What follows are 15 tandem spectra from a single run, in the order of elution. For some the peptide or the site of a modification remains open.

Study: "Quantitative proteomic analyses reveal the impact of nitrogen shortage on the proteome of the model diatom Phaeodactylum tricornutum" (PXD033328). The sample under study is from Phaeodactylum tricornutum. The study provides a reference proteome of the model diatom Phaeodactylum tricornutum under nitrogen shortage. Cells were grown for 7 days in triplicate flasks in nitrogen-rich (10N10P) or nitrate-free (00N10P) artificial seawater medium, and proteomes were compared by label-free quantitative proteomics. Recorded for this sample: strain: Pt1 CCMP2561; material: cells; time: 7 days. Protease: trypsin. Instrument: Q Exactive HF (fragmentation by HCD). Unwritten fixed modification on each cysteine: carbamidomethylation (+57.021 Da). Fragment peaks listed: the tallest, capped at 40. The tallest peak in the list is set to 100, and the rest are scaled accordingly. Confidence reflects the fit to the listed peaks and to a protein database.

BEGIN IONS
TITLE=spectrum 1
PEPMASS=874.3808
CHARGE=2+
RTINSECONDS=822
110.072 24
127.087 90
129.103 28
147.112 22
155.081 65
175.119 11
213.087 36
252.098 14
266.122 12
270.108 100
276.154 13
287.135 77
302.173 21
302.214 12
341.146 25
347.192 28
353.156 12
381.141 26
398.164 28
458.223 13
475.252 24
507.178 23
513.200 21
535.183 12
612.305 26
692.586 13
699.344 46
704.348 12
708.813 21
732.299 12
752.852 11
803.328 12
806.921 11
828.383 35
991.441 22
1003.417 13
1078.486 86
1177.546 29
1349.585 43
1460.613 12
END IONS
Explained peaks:
147.112  y1 +K
276.154  y2 +E
347.192  y3 +A
475.252  y4 +Q
612.305  y5 +H
699.344  y6 +S
828.383  y7 +E
991.441  y8 +Y
1078.486  y9 +S
1177.546  y10 +V
1349.585  y12 +GD
155.081  b2 +GP
270.108  b3 +D
398.164  b4 +Q
129.103  y1-H2O
458.223  y4-NH3
1460.613  y13-NH3
252.098  b3-H2O
381.141  b4-NH3
127.087  a2
213.087  int PD
266.122  int HQ
341.146  int PDQ
353.156  int SHQ
110.072  immonium H
Sequences that fit:
* GPDQGDVSYESHQAEK as its M+1 isotope - confident, 99%
Source protein: Aminotransferase class I/classII large domain-containing protein (PHATRDRAFT_34010, B7FUH0); Location: 343-358

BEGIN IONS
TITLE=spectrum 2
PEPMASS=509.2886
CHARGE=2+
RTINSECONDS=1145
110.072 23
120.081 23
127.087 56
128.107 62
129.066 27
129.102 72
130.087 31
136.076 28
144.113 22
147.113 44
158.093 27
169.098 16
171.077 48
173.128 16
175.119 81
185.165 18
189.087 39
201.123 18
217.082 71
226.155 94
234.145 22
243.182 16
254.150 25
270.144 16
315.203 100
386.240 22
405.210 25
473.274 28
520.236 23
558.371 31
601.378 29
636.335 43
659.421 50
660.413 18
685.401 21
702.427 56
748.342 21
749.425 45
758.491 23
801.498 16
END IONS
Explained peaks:
175.119  y1 +R
601.378  y5
702.427  y6 +T
801.498  y7 +V
217.082  b2 +TD
158.093  y1-NH3
685.401  y6-NH3
189.087  a2
Sequences that fit:
* TDVTGK[Carbamyl]VVR - probable, 85%
* another sequence or form - unlikely, 15%
Source protein: Acetyl-coa carboxylase (ACC1, B7G7S4); Location: 733-741

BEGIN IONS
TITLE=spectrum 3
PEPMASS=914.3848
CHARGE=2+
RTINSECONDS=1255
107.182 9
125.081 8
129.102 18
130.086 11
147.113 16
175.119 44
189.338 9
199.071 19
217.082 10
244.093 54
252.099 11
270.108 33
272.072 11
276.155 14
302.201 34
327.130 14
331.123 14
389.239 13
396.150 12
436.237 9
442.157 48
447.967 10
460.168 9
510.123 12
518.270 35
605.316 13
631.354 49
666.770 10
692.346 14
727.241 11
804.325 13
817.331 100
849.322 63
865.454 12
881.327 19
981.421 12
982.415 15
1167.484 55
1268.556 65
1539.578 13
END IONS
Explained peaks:
147.113  y1 +K
276.155  y2 +E
389.239  y3 +L
605.316  y5 +SE
692.346  y6 +S
981.421  y8 +EC
1167.484  y10 +GE
217.082  b2 +ES
460.168  b5 +AGD
129.102  y1-H2O
130.086  y1-NH3
199.071  b2-H2O
270.108  b3-H2O
327.130  b4-H2O
442.157  b5-H2O
244.093  int AGD
331.123  int SAGD
Sequences that fit:
* ESAGDVTGEECSSELEK as its M+1 isotope - confident, 99%
Source protein: Uncharacterized protein (PHATRDRAFT_46323, B7G0U2); Location: 44-60

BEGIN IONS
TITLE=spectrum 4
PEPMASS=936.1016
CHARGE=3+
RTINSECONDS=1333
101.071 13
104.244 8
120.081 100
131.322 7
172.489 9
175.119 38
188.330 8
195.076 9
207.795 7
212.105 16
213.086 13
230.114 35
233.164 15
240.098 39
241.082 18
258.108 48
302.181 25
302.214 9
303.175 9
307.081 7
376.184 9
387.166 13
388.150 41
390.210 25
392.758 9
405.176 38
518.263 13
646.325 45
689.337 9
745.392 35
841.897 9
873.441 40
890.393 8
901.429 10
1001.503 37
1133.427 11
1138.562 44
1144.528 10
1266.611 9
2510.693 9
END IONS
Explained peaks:
175.119  y1 +R
303.175  y2 +Q
390.210  y3 +S
646.325  y5 +QQ
745.392  y6 +V
873.441  y7 +Q
1001.503  y8 +Q
1138.562  y9 +H
1266.611  y10 +Q
258.108  b2 +QE
405.176  b3 +F
518.263  b4 +L
689.337  y11-NH3^2
240.098  b2-H2O
241.082  b2-NH3
387.166  b3-H2O
388.150  b3-NH3
890.393  b8-H2O
101.071  a1
230.114  a2
376.184  int FLD
120.081  immonium F
Sequences that fit:
* QEFLDTSSNTATDQQHQQVQQSQR as its M+2 isotope - probable, 95%
Source protein: HSF-type DNA-binding domain-containing protein (PHATRDRAFT_43363, B7FS04); Location: 14-37

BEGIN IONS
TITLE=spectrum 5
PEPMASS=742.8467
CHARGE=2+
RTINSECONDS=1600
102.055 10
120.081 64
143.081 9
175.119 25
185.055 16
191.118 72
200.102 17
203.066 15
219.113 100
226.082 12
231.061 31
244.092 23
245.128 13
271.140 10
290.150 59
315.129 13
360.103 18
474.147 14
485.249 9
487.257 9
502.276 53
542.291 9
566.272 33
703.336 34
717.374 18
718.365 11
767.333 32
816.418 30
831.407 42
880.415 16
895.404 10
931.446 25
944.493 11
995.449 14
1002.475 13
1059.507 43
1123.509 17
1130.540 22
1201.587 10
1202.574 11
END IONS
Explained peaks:
175.119  y1 +R
767.333  y6
880.415  y7 +I
995.449  y8 +D
1123.509  y10 +GA
219.113  b2 +AF
290.150  b3 +A
703.336  y6-CH4SO
816.418  y7-CH4SO
931.446  y8-CH4SO
1059.507  y10-CH4SO
1130.540  y11-CH4SO
1201.587  y12-CH4SO
191.118  a2
143.081  int AA
200.102  int AAG
244.092  int GAD
271.140  int AAGA
315.129  int AGAD
102.055  immonium E
120.081  immonium F
Sequences that fit:
* AFAAGADISEM[Oxidation]QTR as its M+1 isotope - confident, 99%
Source protein: Probable enoyl-CoA hydratase, mitochondrial (PHATRDRAFT_55192, B7GE26); Location: 72-85

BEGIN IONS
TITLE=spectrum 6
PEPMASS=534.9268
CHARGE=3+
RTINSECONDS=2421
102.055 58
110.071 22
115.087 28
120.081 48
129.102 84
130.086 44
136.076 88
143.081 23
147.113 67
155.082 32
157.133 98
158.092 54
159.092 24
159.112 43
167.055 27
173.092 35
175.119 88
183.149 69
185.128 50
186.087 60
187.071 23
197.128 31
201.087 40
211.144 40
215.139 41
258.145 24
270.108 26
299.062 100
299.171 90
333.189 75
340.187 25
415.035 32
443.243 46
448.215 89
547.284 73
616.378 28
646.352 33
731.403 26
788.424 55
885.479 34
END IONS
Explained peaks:
175.119  y1 +R
333.189  y3 +AS
448.215  y4 +D
547.284  y5 +V
646.352  y6 +V
201.087  b2 +AE
158.092  y1-NH3
173.092  a2
340.187  int PLE
102.055  immonium E
Sequences that fit:
* AETPLEEGEVVDASR as its M+1 isotope - probable, 90%
Source protein: Isocitrate dehydrogenase (NADP(+)) (PHATRDRAFT_45017, B7FVA8); Location: 282-296

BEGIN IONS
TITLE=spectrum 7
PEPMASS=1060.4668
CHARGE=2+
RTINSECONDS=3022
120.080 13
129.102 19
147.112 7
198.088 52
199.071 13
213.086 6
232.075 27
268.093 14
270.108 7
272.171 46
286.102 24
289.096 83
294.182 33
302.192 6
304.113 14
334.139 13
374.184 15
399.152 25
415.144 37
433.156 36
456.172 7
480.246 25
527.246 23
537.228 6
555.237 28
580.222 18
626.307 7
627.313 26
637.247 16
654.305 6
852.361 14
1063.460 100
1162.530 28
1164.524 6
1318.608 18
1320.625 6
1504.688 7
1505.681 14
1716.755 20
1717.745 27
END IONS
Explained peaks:
272.171  y2 +PR
852.361  y6
1063.460  y8 +PN
1162.530  y9 +V
1318.608  y11 +GV
1504.688  y13 +GE
1716.755  y15 +PD
232.075  b2 +AC
289.096  b3 +G
1717.745  b16
213.086  int PD
270.108  int PDG
399.152  int PDGE
456.172  int PDGEG
555.237  int PDGEGV
1505.681  y13 isotope
Sequences that fit:
* ACGLPDGEGVVPNQYCEPR as its M+2 isotope - probable, 90%
Source protein: Aconitate hydratase B (PHATRDRAFT_26290, B7FUR4); Location: 502-520

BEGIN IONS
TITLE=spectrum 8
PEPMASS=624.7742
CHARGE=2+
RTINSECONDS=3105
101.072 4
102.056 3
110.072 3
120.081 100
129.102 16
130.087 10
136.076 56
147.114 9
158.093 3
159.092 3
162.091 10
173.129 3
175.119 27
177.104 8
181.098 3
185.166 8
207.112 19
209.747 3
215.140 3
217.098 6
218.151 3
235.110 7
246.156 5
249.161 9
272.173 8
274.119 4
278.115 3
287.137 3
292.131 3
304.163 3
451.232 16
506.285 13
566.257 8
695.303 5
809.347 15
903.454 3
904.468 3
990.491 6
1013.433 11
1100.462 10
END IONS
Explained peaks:
175.119  y1 +R
304.163  y2 +E
451.232  y3 +F
566.257  y4 +D
695.303  y5 +E
809.347  y6 +N
1013.433  y8 +GF
1100.462  y9 +S
235.110  b2 +FS
292.131  b3 +G
158.093  y1-NH3
287.137  y2-NH3
217.098  b2-H2O
274.119  b3-H2O
207.112  a2
102.056  immonium E
120.081  immonium F
Sequences that fit:
* FSGFNEDFER as its M+1 isotope - confident, 99%
Source protein: Exocyst subunit Exo70 family protein (PHATRDRAFT_47327, B7G2Z1); Location: 702-711

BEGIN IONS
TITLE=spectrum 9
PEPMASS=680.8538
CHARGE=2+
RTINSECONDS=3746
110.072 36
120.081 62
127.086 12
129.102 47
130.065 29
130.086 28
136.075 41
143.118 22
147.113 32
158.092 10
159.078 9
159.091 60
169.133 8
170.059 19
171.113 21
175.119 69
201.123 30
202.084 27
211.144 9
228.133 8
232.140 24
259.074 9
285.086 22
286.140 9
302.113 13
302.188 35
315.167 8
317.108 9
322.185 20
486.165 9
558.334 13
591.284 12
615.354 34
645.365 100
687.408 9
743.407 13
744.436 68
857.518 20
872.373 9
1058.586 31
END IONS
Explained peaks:
175.119  y1 +R
558.334  y6
645.365  y7 +S
744.436  y8 +V
857.518  y9 +L
1058.586  y11 +SN
302.113  b2 +WD
158.092  y1-NH3
486.165  b4-NH3
202.084  int SGG
228.133  int GGL
315.167  int SNL
317.108  int DSN
159.091  immonium W
Sequences that fit:
* WDSNLVSGGGLVR as its M+1 isotope - confident, 99%
Source protein: Uncharacterized protein (PHATRDRAFT_49838, B7GC08); Location: 390-402

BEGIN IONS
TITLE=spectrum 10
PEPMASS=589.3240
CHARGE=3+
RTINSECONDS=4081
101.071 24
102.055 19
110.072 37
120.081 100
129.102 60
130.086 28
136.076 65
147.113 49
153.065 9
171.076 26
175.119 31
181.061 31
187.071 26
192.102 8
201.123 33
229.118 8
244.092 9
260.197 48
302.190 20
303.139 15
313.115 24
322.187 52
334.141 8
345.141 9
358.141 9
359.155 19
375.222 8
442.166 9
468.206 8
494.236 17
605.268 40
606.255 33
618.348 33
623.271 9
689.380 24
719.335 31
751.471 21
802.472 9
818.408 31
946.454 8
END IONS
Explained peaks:
147.113  y1 +K
260.197  y2 +L
375.222  y3 +D
618.348  y6 +SGV
689.380  y7 +A
802.472  y8 +L
623.271  b5
129.102  y1-H2O
130.086  y1-NH3
468.206  b4-H2O
605.268  b5-H2O
606.255  b5-NH3
303.139  b5-H2O^2
719.335  b6-NH3
818.408  b7-NH3
946.454  b8-NH3
101.071  a1
201.123  int EV-CO
229.118  int EV
359.155  int SGVD
102.055  immonium E
110.072  immonium H
Sequences that fit:
* QEVEHIVQLASGVDLK as its M+1 isotope - probable, 90%
Source protein: Prolyl 4-hydroxylase alpha subunit domain-containing protein (PTTT1_LOCUS43885, A0A8J9X757); Location: 24-39

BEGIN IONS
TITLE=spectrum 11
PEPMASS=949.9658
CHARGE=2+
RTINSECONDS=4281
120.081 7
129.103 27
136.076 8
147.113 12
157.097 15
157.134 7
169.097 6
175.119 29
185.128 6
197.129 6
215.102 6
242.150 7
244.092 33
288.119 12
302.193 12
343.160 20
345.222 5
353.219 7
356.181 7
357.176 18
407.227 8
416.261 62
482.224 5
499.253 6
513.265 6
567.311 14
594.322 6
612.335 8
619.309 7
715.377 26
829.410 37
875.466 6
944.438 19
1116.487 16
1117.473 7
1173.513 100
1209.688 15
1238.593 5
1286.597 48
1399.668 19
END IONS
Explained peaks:
175.119  y1 +R
345.222  y3 +GL
416.261  y4 +A
715.377  y7 +PSD
829.410  y8 +N
944.438  y9 +D
1116.487  y11 +GD
1173.513  y12 +G
1286.597  y13 +I
1399.668  y14 +L
157.097  b2 +GV
499.253  b5 +VDQ
612.335  b6 +L
482.224  b5-NH3
594.322  b6-H2O
129.103  a2
215.102  int VD
242.150  int QL
244.092  int DQ
343.160  int VDQ
357.176  int DQL
Sequences that fit:
* GVVDQLIGGDDNPSDAGLR as its M+1 isotope - confident, 99%
Source protein: AAA+ ATPase domain-containing protein (PTTT1_LOCUS27488, A0A8J9T7K3); Location: 552-570

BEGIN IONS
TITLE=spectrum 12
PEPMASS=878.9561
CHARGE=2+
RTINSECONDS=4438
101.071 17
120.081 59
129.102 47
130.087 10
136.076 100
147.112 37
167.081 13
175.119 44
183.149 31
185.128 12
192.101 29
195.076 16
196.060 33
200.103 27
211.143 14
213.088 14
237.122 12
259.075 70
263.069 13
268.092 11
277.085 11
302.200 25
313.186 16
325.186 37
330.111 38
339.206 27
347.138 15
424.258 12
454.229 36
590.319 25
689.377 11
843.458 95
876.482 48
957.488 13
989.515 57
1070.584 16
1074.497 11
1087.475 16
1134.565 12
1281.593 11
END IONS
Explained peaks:
147.112  y1 +K
590.319  y6
689.377  y7 +V
843.458  y9 +PG
957.488  y10 +N
1070.584  y11 +L
263.069  b2 +M[Oxidation]D
129.102  y1-H2O
130.087  y1-NH3
Sequences that fit:
* M[Oxidation]DPLNVLNPGVGGLSEK as its M+1 isotope - probable, 90%
Source protein: Uncharacterized protein (PTTT1_LOCUS8066, A0A8J9SZW5); Location: 5-21

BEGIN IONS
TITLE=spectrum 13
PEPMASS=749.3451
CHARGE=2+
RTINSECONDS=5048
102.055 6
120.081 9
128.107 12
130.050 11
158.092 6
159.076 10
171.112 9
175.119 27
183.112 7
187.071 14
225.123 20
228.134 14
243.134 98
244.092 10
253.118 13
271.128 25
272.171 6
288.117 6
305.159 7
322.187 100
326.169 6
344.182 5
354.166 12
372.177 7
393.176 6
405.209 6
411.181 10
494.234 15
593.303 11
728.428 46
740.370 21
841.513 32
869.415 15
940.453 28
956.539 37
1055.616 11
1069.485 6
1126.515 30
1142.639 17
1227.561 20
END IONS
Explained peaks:
175.119  y1 +R
322.187  y2 +F
494.234  y4 +GD
593.303  y5 +V
740.370  y6 +F
869.415  y7 +E
940.453  y8 +A
1069.485  y9 +E
1126.515  y10 +G
1227.561  y11 +T
271.128  b2 +[Acetyl]-DL
372.177  b3 +T
158.092  y1-NH3
305.159  y2-NH3
253.118  b2-H2O
354.166  b3-H2O
130.050  a1
243.134  a2
344.182  a3
159.076  int TG
187.071  int GE
288.117  int TGE
102.055  immonium E
120.081  immonium F
Sequences that fit:
* [Acetyl]-DLTGEAEFVGDFR - likely, 80%
* another sequence or form - unlikely, 20%

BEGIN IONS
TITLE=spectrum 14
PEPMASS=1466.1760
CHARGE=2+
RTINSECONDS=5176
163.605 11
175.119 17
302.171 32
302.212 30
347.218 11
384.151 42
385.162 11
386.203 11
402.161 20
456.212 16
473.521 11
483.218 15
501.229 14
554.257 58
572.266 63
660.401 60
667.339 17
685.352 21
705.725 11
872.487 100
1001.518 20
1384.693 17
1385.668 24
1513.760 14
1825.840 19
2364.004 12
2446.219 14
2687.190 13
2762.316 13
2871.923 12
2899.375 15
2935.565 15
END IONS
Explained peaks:
175.119  y1 +R
660.401  y6
872.487  y8 +PD
1001.518  y9 +E
1825.840  y16
402.161  b5
501.229  b6 +V
572.266  b7 +A
685.352  b8 +I
384.151  b5-H2O
483.218  b6-H2O
554.257  b7-H2O
667.339  b8-H2O
Sequences that fit:
* DGTGAVAIVCCPTDQGYYEPDTSALLR as its M+2 isotope - probable, 90%
Source protein: Glutathione peroxidase (PHATRDRAFT_50476, B7GE81); Location: 233-259

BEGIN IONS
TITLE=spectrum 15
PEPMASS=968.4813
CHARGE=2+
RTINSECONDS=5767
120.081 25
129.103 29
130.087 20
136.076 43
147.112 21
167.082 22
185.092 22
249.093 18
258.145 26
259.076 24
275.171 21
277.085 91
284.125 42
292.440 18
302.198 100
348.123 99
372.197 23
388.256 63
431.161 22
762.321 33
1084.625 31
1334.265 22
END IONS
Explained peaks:
147.112  y1 +K
275.171  y2 +Q
388.256  y3 +L
1084.625  y10
277.085  b2 +M[Oxidation]E
348.123  b3 +A
129.103  y1-H2O
130.087  y1-NH3
258.145  y2-NH3
259.076  b2-H2O
284.125  b3-CH4SO
431.161  b4-H2O
249.093  a2
Sequences that fit:
* M[Oxidation]EATTDWAAQELAILQK as its M+1 isotope - probable, 90%
Source protein: phosphoenolpyruvate carboxylase (ptpepc2, F1SXA2); Location: 427-443